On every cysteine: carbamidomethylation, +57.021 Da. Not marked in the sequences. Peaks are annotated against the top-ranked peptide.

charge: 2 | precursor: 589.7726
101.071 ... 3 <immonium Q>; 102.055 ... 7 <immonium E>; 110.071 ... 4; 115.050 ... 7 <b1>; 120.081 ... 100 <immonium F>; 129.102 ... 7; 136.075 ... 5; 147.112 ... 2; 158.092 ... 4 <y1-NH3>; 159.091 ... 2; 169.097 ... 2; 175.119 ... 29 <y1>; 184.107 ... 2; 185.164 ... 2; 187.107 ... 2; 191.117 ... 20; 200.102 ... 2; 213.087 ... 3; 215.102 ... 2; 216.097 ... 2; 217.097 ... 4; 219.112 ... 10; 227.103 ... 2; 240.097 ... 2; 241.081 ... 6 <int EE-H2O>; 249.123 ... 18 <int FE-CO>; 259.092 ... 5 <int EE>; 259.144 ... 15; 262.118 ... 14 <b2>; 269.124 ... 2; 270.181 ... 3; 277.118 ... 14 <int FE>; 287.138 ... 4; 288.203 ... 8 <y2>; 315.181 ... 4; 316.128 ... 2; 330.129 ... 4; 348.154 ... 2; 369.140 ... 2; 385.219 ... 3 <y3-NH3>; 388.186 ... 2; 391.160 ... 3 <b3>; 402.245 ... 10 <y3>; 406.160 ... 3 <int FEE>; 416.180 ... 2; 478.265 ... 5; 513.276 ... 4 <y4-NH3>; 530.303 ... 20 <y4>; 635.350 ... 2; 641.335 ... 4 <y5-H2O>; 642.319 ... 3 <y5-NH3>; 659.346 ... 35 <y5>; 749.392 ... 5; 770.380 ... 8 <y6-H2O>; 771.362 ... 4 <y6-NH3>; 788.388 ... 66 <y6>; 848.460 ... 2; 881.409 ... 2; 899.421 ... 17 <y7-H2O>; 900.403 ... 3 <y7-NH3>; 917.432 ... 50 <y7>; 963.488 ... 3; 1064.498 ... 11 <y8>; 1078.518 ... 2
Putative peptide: [Carbamyl]-AFEEEQNLR - very high, 99%
Modified residues: carbamylation on the N-terminus
Elemental formula: C49H75N15O19
Calculated mass: 1177.5364 Da
Intensity explained: 77%
Backbone bonds with an ion: 8 of 8
Protein: 4-hydroxyphenylpyruvate dioxygenase (HPD, P32754)
Organism: Homo sapiens
Neutral mass: 1177.531 Da
Residues whose order the peaks leave open: none

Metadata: Taxonomy: Homo sapiens. Experimental condition: clinical group: histologically normal; time: adult; material: liver; extract: basic reversed-phase peptide fractionation; method: basic reversed-phase fractionation, LTQ Orbitrap Velos; fraction: 15. The protease here was trypsin. Ion dissociation was performed by HCD.